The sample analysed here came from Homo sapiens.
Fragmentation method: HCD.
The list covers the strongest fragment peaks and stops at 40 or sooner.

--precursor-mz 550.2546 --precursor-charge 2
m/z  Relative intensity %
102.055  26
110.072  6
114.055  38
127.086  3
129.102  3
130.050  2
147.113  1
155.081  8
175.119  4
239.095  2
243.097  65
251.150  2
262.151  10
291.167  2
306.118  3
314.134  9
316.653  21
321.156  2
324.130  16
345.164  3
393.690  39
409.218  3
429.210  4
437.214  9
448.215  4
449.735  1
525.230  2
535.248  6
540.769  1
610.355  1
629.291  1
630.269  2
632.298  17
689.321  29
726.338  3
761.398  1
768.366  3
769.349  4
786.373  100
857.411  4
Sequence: [Acetyl]-AEAPGPSGESR - 99%
Mods: acetylation on the N-terminus | Elemental formula: C44H70N14O19 | Error: +0.4 ppm | Explained intensity: 86% | Bonds covered: 9 of 10 | Source protein: Testis-specific H1 histone (H1-7, Q75WM6) | Protein's organism: Homo sapiens | Neutral mass: 1098.495 Da
Fragment assignments: imm E at 102.055 | b1 at 114.055 | int PG-CO at 127.086 | int PG at 155.081 | y1 at 175.119 | b2 at 243.097 | y2 at 262.151 | b3 at 314.134 | y6²⁺ at 316.653 | y7²⁺ at 345.164 | y8²⁺ at 393.690 | y9²⁺ at 429.210 | y4 at 448.215 | int PGPSGE at 525.230 | y5 at 535.248 | y6 at 632.298 | y7 at 689.321 | y8-H2O at 768.366 | y8-NH3 at 769.349 | y8 at 786.373 | y9 at 857.411